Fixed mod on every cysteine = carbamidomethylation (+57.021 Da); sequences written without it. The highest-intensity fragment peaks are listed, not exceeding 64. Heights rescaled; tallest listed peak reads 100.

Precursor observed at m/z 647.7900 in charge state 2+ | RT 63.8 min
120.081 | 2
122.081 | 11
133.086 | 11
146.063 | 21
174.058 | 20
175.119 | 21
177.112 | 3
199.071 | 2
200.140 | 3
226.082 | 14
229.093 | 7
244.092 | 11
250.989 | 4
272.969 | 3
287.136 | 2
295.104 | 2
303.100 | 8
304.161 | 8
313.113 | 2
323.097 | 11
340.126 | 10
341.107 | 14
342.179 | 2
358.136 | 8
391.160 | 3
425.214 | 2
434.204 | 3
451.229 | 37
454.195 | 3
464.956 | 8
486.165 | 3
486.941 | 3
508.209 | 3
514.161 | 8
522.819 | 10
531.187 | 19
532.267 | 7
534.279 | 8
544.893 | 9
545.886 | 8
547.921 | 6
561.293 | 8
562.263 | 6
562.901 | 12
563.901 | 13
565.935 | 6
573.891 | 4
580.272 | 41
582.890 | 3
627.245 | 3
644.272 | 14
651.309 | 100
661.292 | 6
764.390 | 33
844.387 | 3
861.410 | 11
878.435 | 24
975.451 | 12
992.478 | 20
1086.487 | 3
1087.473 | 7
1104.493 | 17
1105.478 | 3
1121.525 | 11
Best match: [Acetyl]-MENNLAEFER (confidence 99%)
PTMs: acetylation on the N-terminus
Mass error: -0.4 ppm
Explained intensity: 71%
Protein match: HAUS augmin-like complex subunit 8 (HAUS8, Q9BT25)
Protein positions: 163-172
Species: Homo sapiens
Neutral mass: 1293.565 Da
Order not fixed by the main ion series: none
Fragment ions:
120.08  Imm-F
146.06  a1
174.06  b1
175.12  y1
226.08  int EN-H2O
229.09  int NN
244.09  int EN
287.14  y2-NH3
303.10  b2
304.16  y2
340.13  int ENN-H2O
342.18  int NNL
358.14  int ENN
434.20  y3-NH3
451.23  y3
514.16  b4-NH3
531.19  b4
562.26  y4-H2O
580.27  y4
627.25  b5-NH3
644.27  b5
651.31  y5
764.39  y6
861.41  y7-NH3
878.44  y7
975.45  y8-NH3
992.48  y8
1104.49  y9-NH3
1121.53  y9

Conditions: The sample derives from Homo sapiens. The proteins underwent trypsin digestion. For these spectra the fragmentation method was HCD.